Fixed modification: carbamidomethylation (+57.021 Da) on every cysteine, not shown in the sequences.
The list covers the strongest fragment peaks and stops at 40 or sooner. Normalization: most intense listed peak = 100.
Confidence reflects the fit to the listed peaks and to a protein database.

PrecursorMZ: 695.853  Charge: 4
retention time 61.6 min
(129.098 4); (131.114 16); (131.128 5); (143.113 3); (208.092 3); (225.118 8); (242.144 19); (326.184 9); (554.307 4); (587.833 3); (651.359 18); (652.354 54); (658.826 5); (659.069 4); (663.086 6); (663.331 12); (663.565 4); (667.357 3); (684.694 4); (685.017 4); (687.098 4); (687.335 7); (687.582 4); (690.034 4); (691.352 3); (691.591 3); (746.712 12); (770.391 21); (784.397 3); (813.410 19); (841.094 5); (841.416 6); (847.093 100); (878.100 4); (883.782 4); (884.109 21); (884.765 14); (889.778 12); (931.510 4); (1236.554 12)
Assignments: {"587.833": "y10^2", "652.354": "y11^2", "684.694": "y17^3", "746.712": "y19^3", "770.391": "y20^3", "813.410": "y21^3", "847.093": "y22^3", "889.778": "y23^3", "691.352": "p-H2O^4", "691.591": "p-NH3^4"}
Leading candidate: LQTEAGEYSRQVDERDSLISQLSR [90%]
Explained intensity: 51%
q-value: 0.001
Observed mass: 2779.383 Da

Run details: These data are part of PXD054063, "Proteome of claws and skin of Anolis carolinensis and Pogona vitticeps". The study covers Anolis carolinensis and Pogona vitticeps. The sample: material: back skin. The sample was digested using trypsin. The fragmentation method was HCD, and the measurements were made on Orbitrap Exploris 480.